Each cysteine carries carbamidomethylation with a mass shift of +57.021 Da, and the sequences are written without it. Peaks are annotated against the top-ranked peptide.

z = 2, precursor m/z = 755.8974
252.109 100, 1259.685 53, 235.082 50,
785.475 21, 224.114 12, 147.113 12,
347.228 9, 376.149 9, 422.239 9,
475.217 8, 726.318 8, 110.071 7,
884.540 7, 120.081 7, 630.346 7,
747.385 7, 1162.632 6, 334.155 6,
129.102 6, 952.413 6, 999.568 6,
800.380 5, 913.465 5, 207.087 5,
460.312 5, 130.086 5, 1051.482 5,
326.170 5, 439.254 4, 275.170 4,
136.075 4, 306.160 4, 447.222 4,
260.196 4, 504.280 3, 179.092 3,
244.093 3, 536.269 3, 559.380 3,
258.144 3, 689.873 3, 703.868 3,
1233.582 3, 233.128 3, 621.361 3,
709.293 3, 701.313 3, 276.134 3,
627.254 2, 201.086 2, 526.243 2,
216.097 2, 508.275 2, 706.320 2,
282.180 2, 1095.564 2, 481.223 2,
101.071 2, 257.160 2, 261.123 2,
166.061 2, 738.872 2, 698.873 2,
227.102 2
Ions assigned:
mz,ion
147.113,y1
260.196,y2
347.228,y3
460.312,y4
559.380,y5
785.475,y7
884.540,y8
999.568,y9
1162.632,y10
1259.685,y11
630.346,y11^2
698.873,y12^2
252.109,b2
627.254,b5
726.318,b6
952.413,b8
1051.482,b9
526.243,b9^2
129.102,y1-H2O
130.086,y1-NH3
689.873,y12-H2O^2
235.082,b2-NH3
709.293,b6-NH3
1233.582,b11-H2O
224.114,a2
747.385,p-NH3^2
227.102,internal PE
233.128,internal PY-CO
261.123,internal PY
326.170,internal VPE
376.149,internal PYD
439.254,internal PEVI
475.217,internal PYDV
701.313,internal PYDVPE
110.071,immonium H
136.075,immonium Y
Putative peptide: NHPYDVPEVISLK - very high
Mods: none
Chemical formula: C69H107N17O21
Calculated mass: 1509.7827 Da
Intensity explained: 80%
Bond coverage: 11 of 12
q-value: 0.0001
Source protein: Protein CutA homolog (LOC116297729, A0A6P8I2X6)
Protein positions: 105-117
Order not shown by the fragments: P7-E8

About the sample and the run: The sample was obtained from Actinia fragacea. The digesting enzyme was trypsin. The mass spectrometer used for acquisition was Q Exactive HF.